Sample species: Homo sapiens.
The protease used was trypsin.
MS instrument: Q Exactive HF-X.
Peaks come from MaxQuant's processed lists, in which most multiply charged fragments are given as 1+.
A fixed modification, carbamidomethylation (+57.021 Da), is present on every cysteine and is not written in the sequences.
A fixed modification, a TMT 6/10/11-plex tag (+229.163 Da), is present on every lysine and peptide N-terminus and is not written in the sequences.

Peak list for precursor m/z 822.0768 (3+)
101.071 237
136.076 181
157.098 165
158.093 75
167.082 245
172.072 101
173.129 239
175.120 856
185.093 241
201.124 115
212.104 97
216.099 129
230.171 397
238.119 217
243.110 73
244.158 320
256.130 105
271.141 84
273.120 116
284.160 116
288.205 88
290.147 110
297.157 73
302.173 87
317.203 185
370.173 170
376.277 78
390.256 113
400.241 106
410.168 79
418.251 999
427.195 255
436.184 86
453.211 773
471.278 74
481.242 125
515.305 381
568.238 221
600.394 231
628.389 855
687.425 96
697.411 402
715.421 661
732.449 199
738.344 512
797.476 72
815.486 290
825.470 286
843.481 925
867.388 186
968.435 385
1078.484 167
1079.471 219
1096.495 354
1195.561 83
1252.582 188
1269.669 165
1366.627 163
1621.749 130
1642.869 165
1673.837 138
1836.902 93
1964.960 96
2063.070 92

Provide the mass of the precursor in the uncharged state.
The calculation (m/z − 1.00728) × 3 returns 2463.209 Da.

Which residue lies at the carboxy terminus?
Arginine, R.

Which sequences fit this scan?
#1 STPLSQPSANGVQTEGLDYDR (prob. 0.99)

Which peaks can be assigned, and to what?
* 101.071 = immonium Q
* 136.076 = immonium Y
* 157.098 = internal GV
* 158.093 = y1-NH3
* 167.082 = internal PS-H2O
* 172.072 = internal NG
* 173.129 = internal LS-CO
* 175.120 = y1
* 185.093 = internal PS
* 201.124 = internal LS
* 216.099 = internal SQ
* 230.171 = tag ion
* 238.119 = internal PSA-H2O
* 243.110 = internal ANG
* 256.130 = internal PSA
* 271.141 = internal NGV
* 273.120 = y2-NH3
* 290.147 = y2
* 317.203 = b1
* 370.173 = internal PSAN
* 390.256 = a2
* 400.241 = b2-H2O
* 418.251 = b2
* 427.195 = internal PSANG
* 436.184 = y3-NH3
* 453.211 = y3
* 515.305 = b3
* 568.238 = y4
* 600.394 = a4
* 628.389 = b4
* 687.425 = a5
* 697.411 = b5-H2O
* 715.421 = b5
* 738.344 = y6
* 815.486 = a6
* 825.470 = b6-H2O
* 843.481 = b6
* 867.388 = y7
* 968.435 = y8
* 1078.484 = y9-H2O
* 1079.471 = y9-NH3
* 1096.495 = y9
* 1195.561 = y10
* 1252.582 = y11
* 1269.669 = b11
* 1366.627 = y12
* 1621.749 = y15